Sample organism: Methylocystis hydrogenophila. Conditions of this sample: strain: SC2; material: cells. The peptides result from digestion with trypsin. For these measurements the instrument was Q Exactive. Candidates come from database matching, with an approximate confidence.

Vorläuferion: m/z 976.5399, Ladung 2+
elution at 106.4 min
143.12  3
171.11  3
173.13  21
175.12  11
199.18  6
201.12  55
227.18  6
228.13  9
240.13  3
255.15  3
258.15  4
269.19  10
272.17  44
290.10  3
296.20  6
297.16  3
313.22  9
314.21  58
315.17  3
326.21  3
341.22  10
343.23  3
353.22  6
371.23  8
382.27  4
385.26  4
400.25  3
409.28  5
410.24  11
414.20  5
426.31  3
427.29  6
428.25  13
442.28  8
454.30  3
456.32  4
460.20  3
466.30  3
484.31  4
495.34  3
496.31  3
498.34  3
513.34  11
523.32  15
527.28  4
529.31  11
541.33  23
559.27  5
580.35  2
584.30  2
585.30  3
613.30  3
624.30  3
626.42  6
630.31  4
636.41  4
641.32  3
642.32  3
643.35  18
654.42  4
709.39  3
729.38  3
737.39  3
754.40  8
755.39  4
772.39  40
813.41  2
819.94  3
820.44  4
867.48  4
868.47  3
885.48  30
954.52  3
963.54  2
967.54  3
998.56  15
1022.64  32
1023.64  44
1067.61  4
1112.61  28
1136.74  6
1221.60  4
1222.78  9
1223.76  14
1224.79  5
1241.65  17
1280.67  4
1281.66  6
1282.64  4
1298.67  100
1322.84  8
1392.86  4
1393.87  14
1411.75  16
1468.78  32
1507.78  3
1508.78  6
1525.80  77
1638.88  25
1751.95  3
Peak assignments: 1298.67 y12+, 1525.80 y15+, 314.21 b3+, 201.12 b2+, 272.17 y2+, 772.39 y7+, 1468.78 y14+, 885.48 y8+, 1112.61 y10+, 1638.88 y16+, 541.33 b6+, 173.13 a2+, 643.35 y6+, 1241.65 y11+, 1411.75 y13+, 523.32 b6-H2O+, 998.56 y9+, 529.31 y5+, 513.34 a6+, 175.12 y1+, 341.22 int(NLI), 228.13 int(NL), 442.28 y4+, 754.40 y15-H2O++, 296.20 b3-H2O+, 626.42 a7+, 199.18 int(LI-CO), 227.18 int(LI), 1508.78 y15-NH3+, 427.29 b4+, 414.20 int(IGEN), 409.28 b4-H2O+, 484.31 b5+, 654.42 b7+, 1067.61 b11+, 385.26 y3+, 456.32 a5+, 1280.67 y12-H2O+, 258.15 int(SGL), 820.44 y16++ M+1, 636.41 b7-H2O+, 641.32 y12-NH3++, 143.12 int(LG-CO), 819.94 y16++, 967.54 prec-H2O++, 255.15 y2-NH3+, 466.30 b5-H2O+, 1507.78 y15-H2O+, 171.11 int(LG), 240.13 int(SGL-H2O), 1751.95 y17+, 954.52 b10+
Best match: SLILGGIGENLIENSGLPR, confident
Modifications: none | Formula: C85H146N24O28 | Calculated monoisotopic mass: 1951.0738 Da | Error: -4.4 ppm | Bonds covered: 17 of 18 | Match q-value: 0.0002 | Residues whose order the peaks leave open: S1-L2
Probable second peptide in the scan: SSDIGVAVSIPGGLVTPIIR (2+), giving 290.10 b3+, 460.20 b5+, 498.34 y4+, 559.27 b6+, 630.31 b7+, 729.38 b8+, 1022.64 y10+, 1392.86 y14+